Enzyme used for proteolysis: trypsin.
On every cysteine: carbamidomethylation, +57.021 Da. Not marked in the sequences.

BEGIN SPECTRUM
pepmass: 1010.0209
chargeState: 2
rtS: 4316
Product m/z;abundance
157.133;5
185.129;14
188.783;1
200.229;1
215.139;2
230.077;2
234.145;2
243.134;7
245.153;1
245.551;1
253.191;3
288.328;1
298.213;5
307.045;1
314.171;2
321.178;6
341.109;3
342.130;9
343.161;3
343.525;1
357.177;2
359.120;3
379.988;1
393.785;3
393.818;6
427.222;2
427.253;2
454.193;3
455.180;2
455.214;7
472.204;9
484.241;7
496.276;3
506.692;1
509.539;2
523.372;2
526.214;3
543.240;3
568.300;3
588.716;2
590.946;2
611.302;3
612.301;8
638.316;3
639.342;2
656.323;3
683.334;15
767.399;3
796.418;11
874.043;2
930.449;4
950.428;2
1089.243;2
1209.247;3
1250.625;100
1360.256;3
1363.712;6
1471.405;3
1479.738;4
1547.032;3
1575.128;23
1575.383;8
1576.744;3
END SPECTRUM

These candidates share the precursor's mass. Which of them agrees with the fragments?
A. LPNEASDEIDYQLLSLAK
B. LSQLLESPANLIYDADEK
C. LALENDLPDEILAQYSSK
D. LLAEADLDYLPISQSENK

C, LALENDLPDEILAQYSSK. Matched b and y ions per candidate: 1 for A, 0 for B, 12 for C and 2 for D.

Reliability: firm, 99%
Explained peaks: [(157.133, "a2"), (185.129, "b2"), (215.139, "internal-LE-CO"), (230.077, "internal-ND"), (234.145, "y2"), (243.134, "internal-LE"), (298.213, "b3"), (314.171, "internal-ALE"), (321.178, "y3"), (341.109, "internal-END-H2O"), (342.130, "internal-PDE"), (343.161, "internal-NDL"), (357.177, "internal-LEN"), (359.120, "internal-END"), (427.253, "b4"), (455.214, "internal-LPDE"), (472.204, "internal-LEND"), (484.241, "y4"), (568.300, "internal-PDEIL"), (612.301, "y5"), (638.316, "b6-H2O"), (656.323, "b6"), (683.334, "y6"), (796.418, "y7"), (1250.625, "y11"), (1363.712, "y12")]